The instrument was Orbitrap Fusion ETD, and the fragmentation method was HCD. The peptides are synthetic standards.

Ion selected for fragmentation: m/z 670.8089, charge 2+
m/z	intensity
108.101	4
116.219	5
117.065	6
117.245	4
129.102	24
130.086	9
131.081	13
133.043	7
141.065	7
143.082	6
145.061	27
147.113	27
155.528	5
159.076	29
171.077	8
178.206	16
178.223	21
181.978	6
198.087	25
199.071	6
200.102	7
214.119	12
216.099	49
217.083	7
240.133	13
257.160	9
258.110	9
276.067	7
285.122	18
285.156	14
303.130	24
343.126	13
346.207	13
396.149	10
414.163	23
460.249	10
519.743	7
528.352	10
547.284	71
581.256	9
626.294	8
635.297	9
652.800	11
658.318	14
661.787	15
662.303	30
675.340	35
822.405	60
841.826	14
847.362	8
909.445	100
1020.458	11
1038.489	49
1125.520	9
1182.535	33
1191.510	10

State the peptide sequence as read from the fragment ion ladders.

With a charge of 2+, the precursor at m/z 670.8089 amounts to 1339.603 Da as a neutral molecule.

For the y series, read from the C-terminus and start from water plus a proton (19.018):
y1 147.113: +128.095 = K
y3 346.207: +199.094 = a gap that could be A + Q
y4 460.249: +114.042 = N
y5 547.284: +87.035 = S
y6 675.340: +128.056 = Q
y7 822.405: +147.065 = F
y8 909.445: +87.040 = S
y9 1038.489: +129.044 = E
y10 1125.520: +87.031 = S
y11 1182.535: +57.015 = G
The gap from the last y ion to the whole peptide (MH+) is 158.08, which corresponds to a gap that could be A + S, or G + T

Take a proton (1.007) as the start and read the b series from the N-terminus:
b2 159.076: +158.069 = a gap that could be A + S, or G + T
b3 216.099: +57.023 = G
b4 303.130: +87.031 = S

What the steps support is [gap 158.069]GSESFQSN[gap 199.094]K; they leave the rest open.

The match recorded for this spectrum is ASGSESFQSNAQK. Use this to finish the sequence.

158.069: AS, 158.069 by calculation
199.094: AQ, 199.096 by calculation
Its calculated mass is 1339.600 Da, and the precursor gives 1339.603.

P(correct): 99%
Peak annotations:
- 147.113: y1
- 346.207: y3
- 460.249: y4
- 547.284: y5
- 675.340: y6
- 822.405: y7
- 909.445: y8
- 1038.489: y9
- 519.743: y9²⁺
- 1125.520: y10
- 1182.535: y11
- 635.297: y12²⁺
- 159.076: b2
- 216.099: b3
- 303.130: b4
- 129.102: y1-H2O
- 130.086: y1-NH3
- 257.160: y2-H2O
- 658.318: y6-NH3
- 1020.458: y9-H2O
- 626.294: y12-H2O²⁺
- 141.065: b2-H2O
- 198.087: b3-H2O
- 285.122: b4-H2O
- 414.163: b5-H2O
- 131.081: a2
- 661.787: precursor-H2O²⁺
- 662.303: precursor-NH3²⁺
- 117.065: internal-SG-CO
- 145.061: internal-SG
- 199.071: internal-SE-H2O
- 200.102: internal-AQ
- 217.083: internal-SE